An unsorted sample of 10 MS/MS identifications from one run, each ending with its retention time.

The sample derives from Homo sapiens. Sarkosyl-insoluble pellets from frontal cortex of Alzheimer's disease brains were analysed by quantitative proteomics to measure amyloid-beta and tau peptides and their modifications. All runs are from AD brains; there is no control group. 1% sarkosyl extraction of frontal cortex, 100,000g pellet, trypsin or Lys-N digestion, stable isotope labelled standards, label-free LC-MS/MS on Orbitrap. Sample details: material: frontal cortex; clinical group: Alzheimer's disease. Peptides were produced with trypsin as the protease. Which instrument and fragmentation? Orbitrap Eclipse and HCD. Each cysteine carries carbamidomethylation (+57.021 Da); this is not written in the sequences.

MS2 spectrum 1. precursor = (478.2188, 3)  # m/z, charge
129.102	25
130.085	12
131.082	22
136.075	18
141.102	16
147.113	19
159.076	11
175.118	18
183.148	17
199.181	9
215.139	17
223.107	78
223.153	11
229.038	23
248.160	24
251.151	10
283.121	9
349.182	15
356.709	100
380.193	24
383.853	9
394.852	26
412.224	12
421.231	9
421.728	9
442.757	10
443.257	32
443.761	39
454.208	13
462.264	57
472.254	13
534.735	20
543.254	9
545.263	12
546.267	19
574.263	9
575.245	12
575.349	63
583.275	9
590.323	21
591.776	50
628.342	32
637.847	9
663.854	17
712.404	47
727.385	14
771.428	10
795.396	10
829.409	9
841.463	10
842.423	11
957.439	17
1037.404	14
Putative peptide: SYPQDDHSNLTR [0.99]
Fragment matches:
136.075,imm. Y
175.118,y1+
223.107,a2+
394.852,y10+++
534.735,y9-NH3++
543.254,y9++
583.275,y10-NH3++
590.323,y5+
591.776,y10++
727.385,y6+
842.423,y7+
957.439,y8+
RT: 25.3 min

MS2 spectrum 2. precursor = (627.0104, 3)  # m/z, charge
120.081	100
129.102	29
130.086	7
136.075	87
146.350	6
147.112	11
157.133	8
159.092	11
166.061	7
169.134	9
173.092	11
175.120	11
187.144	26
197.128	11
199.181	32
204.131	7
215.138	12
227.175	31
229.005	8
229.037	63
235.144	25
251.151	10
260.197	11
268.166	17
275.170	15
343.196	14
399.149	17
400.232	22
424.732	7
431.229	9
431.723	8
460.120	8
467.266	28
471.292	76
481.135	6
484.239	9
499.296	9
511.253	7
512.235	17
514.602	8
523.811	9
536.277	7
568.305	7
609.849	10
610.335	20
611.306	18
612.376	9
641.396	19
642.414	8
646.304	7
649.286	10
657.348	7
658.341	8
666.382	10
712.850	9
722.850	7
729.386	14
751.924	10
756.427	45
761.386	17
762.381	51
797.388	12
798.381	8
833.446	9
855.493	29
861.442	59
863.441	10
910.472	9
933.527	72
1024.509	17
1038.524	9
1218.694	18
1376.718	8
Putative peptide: AAFSGNLTALPSHLVPAGR [0.99]
Fragment matches:
120.081,imm. F
175.120,y1+
268.166,internal VPA
400.232,y4+
467.266,y9++
499.296,y5+
523.811,y10++
609.849,y12++
612.376,y6+
666.382,y13++
751.924,y15++
762.381,b8+
933.527,y9+
1218.694,y12+
Apparently also in the isolation window: LHPGDELVYVDGIPVAGK, charge 3, m/z 627.00; its peaks: y1+ 147.112, b2+ 251.151, y3+ 275.170, y5+ 471.292, y7+ 641.396, y8+ 756.427, y9+ 855.493, b8+ 861.442, b9+ 1024.509
RT: 78.8 min

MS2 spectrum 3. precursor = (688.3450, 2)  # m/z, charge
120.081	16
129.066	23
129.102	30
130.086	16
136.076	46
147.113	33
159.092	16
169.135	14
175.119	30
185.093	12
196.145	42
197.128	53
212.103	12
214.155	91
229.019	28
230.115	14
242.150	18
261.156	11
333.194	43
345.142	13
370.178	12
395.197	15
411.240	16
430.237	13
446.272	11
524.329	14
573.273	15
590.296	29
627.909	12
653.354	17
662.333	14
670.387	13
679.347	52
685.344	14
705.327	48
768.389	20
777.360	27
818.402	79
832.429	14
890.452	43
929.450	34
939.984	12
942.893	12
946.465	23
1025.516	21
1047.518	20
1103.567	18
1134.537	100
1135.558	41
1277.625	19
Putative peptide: QISTQLDQEWK [0.99]
Fragment matches:
129.102,y1-H2O+
130.086,y1-NH3+
147.113,y1+
159.092,imm. W
212.103,internal TQ-H2O
214.155,a2+
230.115,internal TQ
242.150,b2+
333.194,y2+
430.237,b4+
573.273,y4-NH3+
590.296,y4+
653.354,b6-H2O+
679.347,precursor-H2O++
705.327,y5+
768.389,b7-H2O+
818.402,y6+
929.450,y7-NH3+
946.465,y7+
1047.518,y8+
1134.537,y9+
RT: 58.4 min

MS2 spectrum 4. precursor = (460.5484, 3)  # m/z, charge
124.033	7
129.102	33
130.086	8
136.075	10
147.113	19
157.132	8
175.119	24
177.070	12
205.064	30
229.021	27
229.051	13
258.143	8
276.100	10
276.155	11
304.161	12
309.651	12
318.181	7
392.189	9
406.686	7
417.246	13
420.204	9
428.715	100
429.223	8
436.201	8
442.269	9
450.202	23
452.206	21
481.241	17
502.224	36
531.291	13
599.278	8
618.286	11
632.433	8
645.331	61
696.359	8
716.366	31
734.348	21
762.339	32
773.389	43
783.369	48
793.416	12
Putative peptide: SREEPYHYGNK [0.99]
Fragment matches:
129.102,y1-H2O+
130.086,y1-NH3+
136.075,imm. Y
147.113,y1+
309.651,y5++
318.181,y3+
450.202,b7++
481.241,y4+
502.224,b4+
599.278,b5+
734.348,a6+
762.339,b6+
RT: 19.3 min

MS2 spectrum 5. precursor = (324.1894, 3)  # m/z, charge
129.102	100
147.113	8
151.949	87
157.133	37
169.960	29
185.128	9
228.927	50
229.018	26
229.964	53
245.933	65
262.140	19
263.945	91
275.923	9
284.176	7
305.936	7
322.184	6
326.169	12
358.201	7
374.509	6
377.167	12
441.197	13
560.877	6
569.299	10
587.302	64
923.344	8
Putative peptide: ALAKPLDDK [0.99]
Fragment matches:
129.102,y1-H2O+
147.113,y1+
157.133,a2+
185.128,b2+
262.140,y2+
326.169,internal PLD
358.201,y6++
377.167,y3+
441.197,internal PLDD
569.299,y5-H2O+
587.302,y5+
RT: 23.5 min

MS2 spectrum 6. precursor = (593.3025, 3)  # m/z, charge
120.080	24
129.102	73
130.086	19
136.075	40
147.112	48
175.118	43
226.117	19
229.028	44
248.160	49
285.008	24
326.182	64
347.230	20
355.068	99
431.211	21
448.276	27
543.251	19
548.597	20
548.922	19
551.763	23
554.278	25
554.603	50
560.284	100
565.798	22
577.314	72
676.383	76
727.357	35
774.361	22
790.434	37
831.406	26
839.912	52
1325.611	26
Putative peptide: VPQKYENENVETVTK [0.99]
Fragment matches:
129.102,y1-H2O+
130.086,y1-NH3+
136.075,imm. Y
147.112,y1+
226.117,internal PQ
248.160,y2+
347.230,y3+
431.211,internal ETVT
448.276,y4+
543.251,b9-NH3++
551.763,b9++
560.284,y5-NH3+
577.314,y5+
676.383,y6+
727.357,y12++
790.434,y7+
831.406,y14-NH3++
839.912,y14++
1325.611,y11+
RT: 33.1 min

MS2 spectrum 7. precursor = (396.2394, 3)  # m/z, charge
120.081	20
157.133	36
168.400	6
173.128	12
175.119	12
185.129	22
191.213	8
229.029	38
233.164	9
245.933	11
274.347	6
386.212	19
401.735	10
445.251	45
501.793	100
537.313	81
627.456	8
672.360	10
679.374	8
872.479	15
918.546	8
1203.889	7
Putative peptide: LALSLFRPGGR [0.99]
Fragment matches:
120.081,imm. F
157.133,a2+
175.119,y1+
185.129,b2+
386.212,y4+
401.735,y7++
445.251,y8++
501.793,y9++
537.313,y10++
672.360,y6-NH3+
872.479,y8-NH3+
RT: 66.1 min

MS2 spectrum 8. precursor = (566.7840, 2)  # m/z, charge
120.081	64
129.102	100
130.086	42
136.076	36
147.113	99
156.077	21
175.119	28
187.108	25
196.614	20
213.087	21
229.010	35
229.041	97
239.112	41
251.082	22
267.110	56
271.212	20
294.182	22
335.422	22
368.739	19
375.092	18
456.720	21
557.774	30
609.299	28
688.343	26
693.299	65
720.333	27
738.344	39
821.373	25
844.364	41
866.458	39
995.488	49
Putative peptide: HEQTLETFK [0.99]
Fragment matches:
120.081,imm. F
129.102,y1-H2O+
130.086,y1-NH3+
147.113,y1+
239.112,a2+
267.110,b2+
294.182,y2+
557.774,precursor-H2O++
609.299,b5+
720.333,b6-H2O+
738.344,b6+
821.373,b7-H2O+
866.458,y7+
995.488,y8+
RT: 28.7 min

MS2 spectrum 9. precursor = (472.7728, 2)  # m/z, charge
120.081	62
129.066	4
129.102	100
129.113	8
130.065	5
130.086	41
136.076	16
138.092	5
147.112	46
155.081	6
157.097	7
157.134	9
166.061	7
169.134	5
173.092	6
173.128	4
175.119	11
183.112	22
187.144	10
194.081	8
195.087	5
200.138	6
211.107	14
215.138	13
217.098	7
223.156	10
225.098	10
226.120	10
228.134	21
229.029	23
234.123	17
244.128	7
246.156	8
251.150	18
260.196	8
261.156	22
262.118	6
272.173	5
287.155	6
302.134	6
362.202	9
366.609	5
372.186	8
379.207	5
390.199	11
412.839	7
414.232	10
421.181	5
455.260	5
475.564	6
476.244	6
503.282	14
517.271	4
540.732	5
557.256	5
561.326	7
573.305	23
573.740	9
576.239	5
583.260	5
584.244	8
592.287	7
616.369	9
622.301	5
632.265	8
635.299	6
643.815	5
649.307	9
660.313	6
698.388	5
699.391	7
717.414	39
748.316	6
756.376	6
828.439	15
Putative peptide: VQTLIENK [0.99]
Fragment matches:
129.102,y1-H2O+
130.086,y1-NH3+
147.112,y1+
200.138,a2+
211.107,b2-NH3+
228.134,b2+
244.128,y2-NH3+
261.156,y2+
372.186,y3-H2O+
390.199,y3+
414.232,y7-H2O++
503.282,y4+
616.369,y5+
717.414,y6+
828.439,y7-NH3+
RT: 31.8 min

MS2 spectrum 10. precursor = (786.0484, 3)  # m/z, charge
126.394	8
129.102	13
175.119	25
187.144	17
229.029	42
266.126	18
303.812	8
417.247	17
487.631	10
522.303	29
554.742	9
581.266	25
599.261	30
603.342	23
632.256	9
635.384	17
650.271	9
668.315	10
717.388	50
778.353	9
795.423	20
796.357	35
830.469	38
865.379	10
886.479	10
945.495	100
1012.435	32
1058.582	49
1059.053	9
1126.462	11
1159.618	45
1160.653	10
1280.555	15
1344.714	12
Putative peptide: HQSLDSQSENATIDLNSVLER [0.99]
Fragment matches:
175.119,y1+
266.126,b2+
417.247,y3+
554.742,b10-H2O++
581.266,b5+
599.261,b11++
603.342,y5+
717.388,y6+
778.353,b7-H2O+
796.357,b7+
830.469,y7+
865.379,b8-H2O+
945.495,y8+
1012.435,b9+
1058.582,y9+
1126.462,b10+
1159.618,y10+
1280.555,b12-H2O+
1344.714,y12+
RT: 75.1 min